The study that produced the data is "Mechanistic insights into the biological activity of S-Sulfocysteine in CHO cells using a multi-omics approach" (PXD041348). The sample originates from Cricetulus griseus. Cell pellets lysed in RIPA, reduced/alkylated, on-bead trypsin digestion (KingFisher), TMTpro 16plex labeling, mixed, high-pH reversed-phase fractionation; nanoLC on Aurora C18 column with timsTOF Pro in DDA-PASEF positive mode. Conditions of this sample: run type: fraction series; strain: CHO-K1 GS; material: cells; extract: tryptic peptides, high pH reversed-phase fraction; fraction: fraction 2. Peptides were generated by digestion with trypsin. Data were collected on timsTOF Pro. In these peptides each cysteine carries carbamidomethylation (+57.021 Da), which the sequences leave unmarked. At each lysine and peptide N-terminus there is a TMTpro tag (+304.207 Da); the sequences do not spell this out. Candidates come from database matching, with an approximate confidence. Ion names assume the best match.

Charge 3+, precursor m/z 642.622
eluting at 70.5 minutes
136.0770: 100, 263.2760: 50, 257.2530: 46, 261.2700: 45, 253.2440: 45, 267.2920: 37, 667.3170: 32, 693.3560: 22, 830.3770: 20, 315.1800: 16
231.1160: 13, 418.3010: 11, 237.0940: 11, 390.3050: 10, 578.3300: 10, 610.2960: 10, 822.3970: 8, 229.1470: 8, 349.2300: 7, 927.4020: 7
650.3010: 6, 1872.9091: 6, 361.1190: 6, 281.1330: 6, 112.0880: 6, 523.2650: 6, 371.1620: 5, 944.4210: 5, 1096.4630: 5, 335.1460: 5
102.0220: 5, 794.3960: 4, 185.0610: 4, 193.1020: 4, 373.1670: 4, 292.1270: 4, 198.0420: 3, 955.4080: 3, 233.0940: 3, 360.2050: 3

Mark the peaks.
y(3) +QGR (360.2050), y(4) +Y (523.2650), y(5) +S (610.2960), y(6) +G (667.3170), y(7) +Y (830.3770), y(8) +N (944.4210), b(1) +I (418.3010), b(2) +C (578.3300), b(3) +D (693.3560), b(4) +E (822.3970), b(6) +CN (1096.4630), y(6)-NH3 (650.3010), y(8)-NH3 (927.4020), a(1) (390.3050), YQ internal (292.1270), imm R-NH3 (112.0880), imm Y (136.0770)

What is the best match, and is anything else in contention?
ICDECNYGSYQGR - secure

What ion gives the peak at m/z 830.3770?
m/z 830.3770 = y(7); the last 7 residues (YGSYQGR), charge 1+.

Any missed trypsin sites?
Missed sites: 0.